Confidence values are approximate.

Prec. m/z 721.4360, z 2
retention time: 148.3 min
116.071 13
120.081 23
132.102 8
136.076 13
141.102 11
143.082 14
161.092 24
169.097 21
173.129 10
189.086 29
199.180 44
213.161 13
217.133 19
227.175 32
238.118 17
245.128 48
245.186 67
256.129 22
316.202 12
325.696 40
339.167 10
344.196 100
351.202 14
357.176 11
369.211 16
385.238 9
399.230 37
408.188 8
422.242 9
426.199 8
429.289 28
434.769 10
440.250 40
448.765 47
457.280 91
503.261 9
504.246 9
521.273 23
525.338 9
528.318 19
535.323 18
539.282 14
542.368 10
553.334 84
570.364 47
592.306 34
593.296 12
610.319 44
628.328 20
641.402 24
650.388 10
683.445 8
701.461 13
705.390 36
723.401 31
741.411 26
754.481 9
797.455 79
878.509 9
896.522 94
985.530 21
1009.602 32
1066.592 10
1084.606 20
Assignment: STPASLALPFVLIL (secure)
Mods: none; Elemental formula: C70H116N14O18; Theoretical neutral mass: 1440.8592 Da; Error: -1.2 ppm; Intensity explained: 49%; Cleavages seen: 8 of 13; Species: Mus musculus; Peptide ends: one end was not made by the enzyme
Fragment assignments: imm(F) = 120.081 | y1 = 132.102 | a2 = 161.092 | b2 = 189.086 | y2-H2O = 227.175 | int. PAS-H2O = 238.118 | y2 = 245.186 | int. PAS = 256.129 | b4-H2O = 339.167 | int. PFV = 344.196 | b4 = 357.176 | int. PASL = 369.211 | b5-H2O = 426.199 | int. PASLA = 440.250 | int. LPFV = 457.280 | b6-H2O = 539.282 | int. PASLAL = 553.334 | int. PFVLI = 570.364 | b7-H2O = 610.319 | b7 = 628.328 | y6 = 701.461 | b8-H2O = 723.401 | b8 = 741.411 | b10 = 985.530 | b11-H2O = 1066.592 | b11 = 1084.606

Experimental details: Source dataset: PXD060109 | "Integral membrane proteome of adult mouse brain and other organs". Sample species: Mus musculus. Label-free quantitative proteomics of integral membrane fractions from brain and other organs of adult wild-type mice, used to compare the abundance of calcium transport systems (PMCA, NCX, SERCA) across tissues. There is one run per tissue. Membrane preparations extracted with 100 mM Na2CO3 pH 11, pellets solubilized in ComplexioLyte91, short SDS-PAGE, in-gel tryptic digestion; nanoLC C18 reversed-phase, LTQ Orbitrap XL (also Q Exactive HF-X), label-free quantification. Experimental condition: genotype: wild type; material: spleen; extract: integral membrane fraction (carbonate-extracted); time: adult. Proteins were digested with trypsin.